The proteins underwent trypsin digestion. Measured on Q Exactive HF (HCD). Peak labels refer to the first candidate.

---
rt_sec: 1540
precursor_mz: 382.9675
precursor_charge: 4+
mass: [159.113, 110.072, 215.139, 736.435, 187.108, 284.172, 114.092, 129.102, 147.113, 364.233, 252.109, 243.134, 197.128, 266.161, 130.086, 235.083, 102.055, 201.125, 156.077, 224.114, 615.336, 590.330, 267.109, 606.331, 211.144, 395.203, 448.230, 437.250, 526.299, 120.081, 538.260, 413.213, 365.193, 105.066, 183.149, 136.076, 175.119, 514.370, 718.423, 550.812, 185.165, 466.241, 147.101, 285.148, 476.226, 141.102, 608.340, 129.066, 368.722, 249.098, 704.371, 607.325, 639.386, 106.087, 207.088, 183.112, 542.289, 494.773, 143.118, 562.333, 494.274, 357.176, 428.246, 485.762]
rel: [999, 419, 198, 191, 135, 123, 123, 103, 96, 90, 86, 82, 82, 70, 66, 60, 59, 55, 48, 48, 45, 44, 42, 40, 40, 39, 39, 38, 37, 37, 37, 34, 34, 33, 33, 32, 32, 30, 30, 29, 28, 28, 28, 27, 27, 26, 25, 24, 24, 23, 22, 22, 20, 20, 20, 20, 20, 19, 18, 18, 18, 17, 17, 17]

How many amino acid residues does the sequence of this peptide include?
Residue count: 13.

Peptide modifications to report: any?
No reportable modification.

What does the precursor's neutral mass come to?
1527.841 Da, calculated as (m/z − 1.00728) × 4.

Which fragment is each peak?
147.113 -> y1 | 284.172 -> y2 | 413.213 -> y3 | 526.299 -> y4 | 639.386 -> y5 | 736.435 -> y6 | 368.722 -> y6++ | 437.250 -> y7++ | 494.274 -> y8++ | 550.812 -> y9++ | 615.336 -> y10++ | 187.108 -> b2 | 129.102 -> y1-H2O | 130.086 -> y1-NH3 | 266.161 -> y2-H2O | 395.203 -> y3-H2O | 718.423 -> y6-H2O | 428.246 -> y7-H2O++ | 485.762 -> y8-NH3++ | 606.331 -> y10-H2O++ | 159.113 -> a2 | 183.149 -> internal PL-CO | 211.144 -> internal PL | 215.139 -> internal IE-CO | 224.114 -> internal NH-CO | 243.134 -> internal IE | 249.098 -> internal EH-H2O | 252.109 -> internal NH | 267.109 -> internal EH | 357.176 -> internal EIN | 365.193 -> internal INH | 590.330 -> internal PLIEH | 102.055 -> imm E | 110.072 -> imm H | 494.773 -> y8++ isotope

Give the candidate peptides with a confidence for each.
SVIEINHPLIEHK
Match probability: 99%

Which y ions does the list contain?
y1, y2, y3, y4, y5, y6, y7, y8, y9 and y10.

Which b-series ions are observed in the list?
b2.

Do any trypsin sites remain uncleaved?
Zero.

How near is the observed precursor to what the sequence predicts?
Compared with the calculated m/z (382.9675), the error amounts to 0.0 ppm.